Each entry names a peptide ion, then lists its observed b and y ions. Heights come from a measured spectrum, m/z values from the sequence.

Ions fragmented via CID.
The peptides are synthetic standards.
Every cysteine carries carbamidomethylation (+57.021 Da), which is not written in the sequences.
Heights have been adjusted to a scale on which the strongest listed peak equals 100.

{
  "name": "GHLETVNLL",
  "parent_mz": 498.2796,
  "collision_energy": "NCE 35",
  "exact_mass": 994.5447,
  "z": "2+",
  "peak_list": [[195.088, 1, "b2+"], [219.111, 1, "b4++"], [245.186, 7, "y2+"], [308.172, 1, "b3+"], [319.169, 1, "b6++"], [359.229, 7, "y3+"], [376.190, 5, "b7++"], [432.732, 100, "b8++"], [437.214, 3, "b4+"], [458.297, 2, "y4+"], [538.262, 2, "b5+"], [559.345, 2, "y5+"], [637.330, 12, "b6+"], [688.388, 1, "y6+"], [751.373, 23, "b7+"], [801.472, 1, "y7+"], [864.457, 26, "b8+"]]
}

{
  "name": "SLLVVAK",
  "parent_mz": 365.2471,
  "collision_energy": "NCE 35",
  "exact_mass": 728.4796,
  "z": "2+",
  "peak_list": [[147.113, 1, "y1+"], [201.123, 36, "b2+"], [218.150, 1, "y2+"], [265.189, 1, "y5++"], [314.207, 7, "b3+"], [317.218, 4, "y3+"], [321.731, 1, "y6++"], [413.276, 2, "b4+"], [416.287, 14, "y4+"], [512.344, 1, "b5+"], [529.371, 100, "y5+"], [583.381, 1, "b6+"], [642.455, 1, "y6+"]]
}

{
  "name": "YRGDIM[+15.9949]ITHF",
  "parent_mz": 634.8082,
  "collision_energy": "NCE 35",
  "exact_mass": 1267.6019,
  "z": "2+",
  "peak_list": [[303.145, 57, "y2+"], [303.156, 57, "b5++"], [320.172, 5, "b2+"], [332.660, 1, "y5++"], [376.673, 3, "b6++"], [377.193, 2, "b3+"], [389.202, 1, "y6++"], [404.193, 24, "y3+"], [433.215, 3, "b7++"], [475.226, 12, "y8++"], [483.739, 17, "b8++"], [492.220, 40, "b4+"], [517.277, 10, "y4+"], [552.269, 100, "b9++"], [605.304, 13, "b5+"], [664.312, 6, "y5+"], [752.340, 18, "b6+"], [777.396, 19, "y6+"], [865.424, 46, "b7+"], [892.423, 1, "y7+"], [949.445, 23, "y8+"], [966.471, 66, "b8+"], [1103.530, 3, "b9+"], [1105.546, 1, "y9+"]]
}

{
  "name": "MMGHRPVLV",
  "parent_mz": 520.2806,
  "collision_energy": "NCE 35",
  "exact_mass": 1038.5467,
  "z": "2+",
  "peak_list": [[229.088, 1, "b4++"], [231.170, 5, "y2+"], [263.088, 6, "b2+"], [292.200, 1, "y5++"], [307.139, 1, "b5++"], [320.110, 3, "b3+"], [355.665, 1, "b6++"], [360.729, 5, "y6++"], [389.240, 33, "y7++"], [405.199, 23, "b7++"], [427.292, 10, "y4+"], [454.760, 19, "y8++"], [457.169, 6, "b4+"], [461.741, 100, "b8++"], [583.393, 14, "y5+"], [613.270, 17, "b5+"], [710.323, 1, "b6+"], [720.452, 6, "y6+"], [777.473, 35, "y7+"], [809.391, 10, "b7+"], [908.513, 6, "y8+"], [922.475, 4, "b8+"]]
}

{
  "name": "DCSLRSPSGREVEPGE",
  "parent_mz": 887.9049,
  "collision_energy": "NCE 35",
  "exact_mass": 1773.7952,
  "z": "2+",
  "peak_list": [[276.065, 1, "b2+"], [302.135, 4, "y3+"], [363.097, 1, "b3+"], [431.177, 1, "y4+"], [452.203, 1, "b8++"], [476.181, 1, "b4+"], [480.225, 1, "y9++"], [528.751, 1, "y10++"], [530.246, 1, "y5+"], [558.764, 3, "b10++"], [572.267, 1, "y11++"], [623.286, 5, "b11++"], [632.282, 5, "b5+"], [650.318, 2, "y12++"], [659.288, 3, "y6+"], [672.820, 5, "b12++"], [706.860, 2, "y13++"], [719.314, 3, "b6+"], [737.341, 38, "b13++"], [750.376, 4, "y14++"], [785.868, 1, "b14++"], [814.378, 6, "b15++"], [815.389, 4, "y7+"], [816.367, 1, "b7+"], [830.391, 100, "y15++"], [872.411, 3, "y8+"], [903.399, 1, "b8+"], [959.443, 1, "y9+"], [960.420, 1, "b9+"], [1056.496, 9, "y10+"], [1116.521, 1, "b10+"], [1143.528, 10, "y11+"], [1245.564, 1, "b11+"], [1299.629, 1, "y12+"], [1344.632, 1, "b12+"], [1412.713, 1, "y13+"], [1473.675, 1, "b13+"], [1499.745, 1, "y14+"]]
}

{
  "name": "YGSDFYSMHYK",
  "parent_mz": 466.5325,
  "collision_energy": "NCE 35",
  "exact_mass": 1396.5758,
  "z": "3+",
  "peak_list": [[147.113, 3, "y1+"], [221.092, 13, "b2+"], [224.121, 1, "y3++"], [289.641, 2, "y4++"], [308.124, 2, "b3+"], [310.176, 9, "y2+"], [333.157, 9, "y5++"], [414.689, 13, "y6++"], [423.151, 9, "b4+"], [447.235, 7, "y3+"], [488.223, 32, "y7++"], [544.711, 3, "b9++"], [545.737, 8, "y8++"], [570.219, 13, "b5+"], [578.276, 8, "y4+"], [589.253, 87, "y9++"], [617.763, 100, "y10++"], [626.242, 2, "b10++"], [665.308, 29, "y5+"], [733.283, 2, "b6+"], [820.315, 1, "b7+"], [828.371, 7, "y6+"], [951.355, 1, "b8+"], [975.439, 2, "y7+"], [1088.414, 1, "b9+"], [1090.466, 1, "y8+"]]
}